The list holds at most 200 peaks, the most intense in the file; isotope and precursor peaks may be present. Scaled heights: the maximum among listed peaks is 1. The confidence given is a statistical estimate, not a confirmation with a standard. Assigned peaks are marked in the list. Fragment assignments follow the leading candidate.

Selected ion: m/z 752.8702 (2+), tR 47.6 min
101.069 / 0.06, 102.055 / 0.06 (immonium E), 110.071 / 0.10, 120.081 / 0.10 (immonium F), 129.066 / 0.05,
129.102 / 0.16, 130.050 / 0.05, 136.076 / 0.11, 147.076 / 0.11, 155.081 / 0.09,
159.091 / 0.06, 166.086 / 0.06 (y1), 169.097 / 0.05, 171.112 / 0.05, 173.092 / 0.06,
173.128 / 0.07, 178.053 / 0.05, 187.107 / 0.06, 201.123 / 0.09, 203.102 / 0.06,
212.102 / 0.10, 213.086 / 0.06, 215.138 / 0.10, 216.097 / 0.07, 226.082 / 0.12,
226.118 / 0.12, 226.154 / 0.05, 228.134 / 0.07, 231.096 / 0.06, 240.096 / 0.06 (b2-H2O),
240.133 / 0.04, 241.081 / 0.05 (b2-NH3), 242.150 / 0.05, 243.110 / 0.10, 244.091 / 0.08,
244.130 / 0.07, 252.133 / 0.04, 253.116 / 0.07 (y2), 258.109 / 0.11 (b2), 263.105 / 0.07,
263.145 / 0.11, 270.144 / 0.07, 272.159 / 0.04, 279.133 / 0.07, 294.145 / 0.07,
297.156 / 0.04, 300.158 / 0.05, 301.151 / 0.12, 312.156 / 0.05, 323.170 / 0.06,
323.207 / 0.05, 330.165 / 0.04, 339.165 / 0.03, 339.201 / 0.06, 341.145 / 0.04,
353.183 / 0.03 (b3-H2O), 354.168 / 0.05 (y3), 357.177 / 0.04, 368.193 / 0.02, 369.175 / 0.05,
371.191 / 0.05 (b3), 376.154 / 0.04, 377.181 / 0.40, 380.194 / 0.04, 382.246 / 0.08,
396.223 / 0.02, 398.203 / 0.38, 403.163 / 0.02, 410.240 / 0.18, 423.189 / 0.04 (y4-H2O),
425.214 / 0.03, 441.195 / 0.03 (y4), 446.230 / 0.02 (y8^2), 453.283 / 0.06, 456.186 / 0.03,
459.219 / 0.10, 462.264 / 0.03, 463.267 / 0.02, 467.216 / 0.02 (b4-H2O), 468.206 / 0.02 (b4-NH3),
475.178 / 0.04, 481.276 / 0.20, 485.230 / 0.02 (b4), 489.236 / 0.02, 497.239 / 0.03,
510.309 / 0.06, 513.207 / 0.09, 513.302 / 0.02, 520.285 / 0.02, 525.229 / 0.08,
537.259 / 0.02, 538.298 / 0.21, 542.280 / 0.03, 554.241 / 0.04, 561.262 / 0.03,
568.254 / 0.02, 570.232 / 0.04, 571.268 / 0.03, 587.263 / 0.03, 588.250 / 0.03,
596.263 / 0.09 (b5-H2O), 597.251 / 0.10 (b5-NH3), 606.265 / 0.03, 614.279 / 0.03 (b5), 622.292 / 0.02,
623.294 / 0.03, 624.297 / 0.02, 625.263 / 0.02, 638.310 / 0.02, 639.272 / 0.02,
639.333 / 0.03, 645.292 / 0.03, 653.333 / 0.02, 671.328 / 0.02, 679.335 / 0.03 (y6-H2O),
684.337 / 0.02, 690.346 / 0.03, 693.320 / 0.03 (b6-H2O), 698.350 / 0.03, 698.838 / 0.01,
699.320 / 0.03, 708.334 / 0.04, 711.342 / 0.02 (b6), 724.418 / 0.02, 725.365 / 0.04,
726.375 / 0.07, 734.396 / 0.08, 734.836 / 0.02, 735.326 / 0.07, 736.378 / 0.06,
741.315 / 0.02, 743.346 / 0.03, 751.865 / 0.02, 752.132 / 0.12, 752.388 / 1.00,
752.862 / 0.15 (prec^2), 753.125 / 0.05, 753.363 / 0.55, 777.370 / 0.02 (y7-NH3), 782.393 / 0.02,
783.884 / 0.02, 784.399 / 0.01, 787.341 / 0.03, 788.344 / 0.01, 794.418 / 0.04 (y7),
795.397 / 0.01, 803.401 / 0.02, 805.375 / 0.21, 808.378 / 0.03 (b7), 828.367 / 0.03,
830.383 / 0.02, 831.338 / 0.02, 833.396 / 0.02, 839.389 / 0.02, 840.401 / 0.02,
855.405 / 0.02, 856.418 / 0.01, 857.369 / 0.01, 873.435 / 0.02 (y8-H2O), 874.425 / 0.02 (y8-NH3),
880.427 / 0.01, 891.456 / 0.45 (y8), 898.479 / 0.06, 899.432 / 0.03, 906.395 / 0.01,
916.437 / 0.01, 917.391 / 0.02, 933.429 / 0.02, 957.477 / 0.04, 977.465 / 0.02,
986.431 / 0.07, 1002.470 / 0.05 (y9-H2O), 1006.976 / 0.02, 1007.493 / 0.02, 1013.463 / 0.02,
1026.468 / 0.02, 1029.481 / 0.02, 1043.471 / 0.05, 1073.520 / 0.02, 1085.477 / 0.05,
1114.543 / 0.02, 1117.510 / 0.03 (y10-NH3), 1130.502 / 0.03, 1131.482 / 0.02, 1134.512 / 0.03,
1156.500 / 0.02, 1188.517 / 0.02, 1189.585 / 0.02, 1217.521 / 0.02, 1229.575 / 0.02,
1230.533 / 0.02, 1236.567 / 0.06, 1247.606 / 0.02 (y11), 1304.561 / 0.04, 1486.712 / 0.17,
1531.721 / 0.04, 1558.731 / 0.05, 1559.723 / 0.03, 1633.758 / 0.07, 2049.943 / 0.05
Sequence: QELNEPPKQSTSF
Probability correct: 0.99
Mods: none
Elemental formula: C65H101N17O24
Calculated mass: 1503.7205 Da
Precursor mass error: +3.5 ppm
From protein: PDZ and LIM domain protein 1 (Pdlim1, O70400)
Residues: 202-214
Species: Mus musculus
Measured neutral mass: 1503.726 Da
Residues whose order the peaks leave open: Q1-E2, K8-Q9

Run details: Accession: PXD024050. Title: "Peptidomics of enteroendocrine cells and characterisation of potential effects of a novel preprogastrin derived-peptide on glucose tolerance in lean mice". Organism of origin: Mus musculus. The peptides were measured without protease digestion. Run on Q Exactive.